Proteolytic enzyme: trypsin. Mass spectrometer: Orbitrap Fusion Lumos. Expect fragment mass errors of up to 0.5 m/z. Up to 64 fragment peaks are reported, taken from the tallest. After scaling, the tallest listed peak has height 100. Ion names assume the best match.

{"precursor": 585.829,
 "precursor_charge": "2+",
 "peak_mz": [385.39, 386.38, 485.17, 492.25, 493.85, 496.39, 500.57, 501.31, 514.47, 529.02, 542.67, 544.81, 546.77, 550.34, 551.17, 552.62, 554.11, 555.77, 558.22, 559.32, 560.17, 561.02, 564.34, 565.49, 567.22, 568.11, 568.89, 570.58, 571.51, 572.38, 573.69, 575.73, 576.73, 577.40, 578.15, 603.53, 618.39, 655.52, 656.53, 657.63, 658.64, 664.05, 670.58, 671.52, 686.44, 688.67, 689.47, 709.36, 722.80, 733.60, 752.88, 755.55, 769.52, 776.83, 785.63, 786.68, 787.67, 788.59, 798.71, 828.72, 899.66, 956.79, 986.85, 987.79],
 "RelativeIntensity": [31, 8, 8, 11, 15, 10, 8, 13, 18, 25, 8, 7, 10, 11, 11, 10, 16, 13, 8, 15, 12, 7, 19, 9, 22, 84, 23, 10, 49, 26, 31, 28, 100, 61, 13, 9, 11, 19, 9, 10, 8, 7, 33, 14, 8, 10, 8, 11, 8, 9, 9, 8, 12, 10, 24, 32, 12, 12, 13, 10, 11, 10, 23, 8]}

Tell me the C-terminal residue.
Arginine, R.

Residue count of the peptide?
The peptide has 11 residues.

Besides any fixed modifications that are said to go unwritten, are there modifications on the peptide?
No, there is none to report.

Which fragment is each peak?
385.39 y3, 386.38 y3 isotope, 501.31 b5, 514.47 y4, 571.51 y5, 576.73 prec-H2O²⁺, 657.63 b7, 670.58 y6, 671.52 y6 isotope, 769.52 b8-NH3, 786.68 b8, 787.67 b8 isotope, 798.71 y7, 899.66 y8, 986.85 y9, 987.79 y9 isotope

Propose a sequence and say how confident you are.
ALSTQVGEPLR, 0.99

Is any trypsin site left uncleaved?
Missed sites: 0.

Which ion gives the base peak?
The ion prec-H2O²⁺ accounts for m/z 576.73: the whole peptide after loss of water.

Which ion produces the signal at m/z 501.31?
The peak at m/z 501.31 comes from b5, that is, the first 5 residues (ALSTQ), charge 1+.

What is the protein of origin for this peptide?
SH3 domain-containing protein (SELMODRAFT_164821, D8QRJ8), residues 130 to 140; it is shared, with other genes numbering 1.